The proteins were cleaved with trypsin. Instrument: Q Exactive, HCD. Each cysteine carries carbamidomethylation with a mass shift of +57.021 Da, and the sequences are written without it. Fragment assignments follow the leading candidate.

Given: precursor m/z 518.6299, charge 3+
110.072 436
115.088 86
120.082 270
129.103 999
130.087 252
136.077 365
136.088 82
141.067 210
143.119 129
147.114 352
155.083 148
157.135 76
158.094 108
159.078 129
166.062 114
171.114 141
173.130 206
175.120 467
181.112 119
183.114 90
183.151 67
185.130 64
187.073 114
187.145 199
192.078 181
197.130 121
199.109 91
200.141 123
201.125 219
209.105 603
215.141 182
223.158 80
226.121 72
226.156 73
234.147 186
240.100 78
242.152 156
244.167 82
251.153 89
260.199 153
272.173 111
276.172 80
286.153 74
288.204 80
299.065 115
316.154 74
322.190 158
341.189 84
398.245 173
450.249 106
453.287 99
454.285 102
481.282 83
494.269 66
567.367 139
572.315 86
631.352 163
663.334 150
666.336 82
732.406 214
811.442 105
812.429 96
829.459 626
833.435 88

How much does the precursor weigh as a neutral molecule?
M = (m/z − 1.00728) × 3 = 1552.868 Da.

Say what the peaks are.
immonium H 110.072, immonium F 120.082, y1-NH3 158.094, y1 175.120, a2 181.112, b2 209.105, y2-NH3 286.153, b3 322.190, b4 450.249, y5 631.352, y6 732.406, y7-H2O 811.442, y7-NH3 812.429, y7 829.459

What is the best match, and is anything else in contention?
AHIQFKPTLSQQR (0.99)

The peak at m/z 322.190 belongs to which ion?
You are looking at b3 at m/z 322.190, which corresponds to the first 3 residues (AHI), charge 1+.

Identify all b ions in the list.
b2, b3 and b4.

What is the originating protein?
Inter alpha-trypsin inhibitor, heavy chain 4 (Itih4, F7EYF5, Rattus norvegicus), residues 211 to 223.

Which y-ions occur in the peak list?
y1, y5, y6 and y7.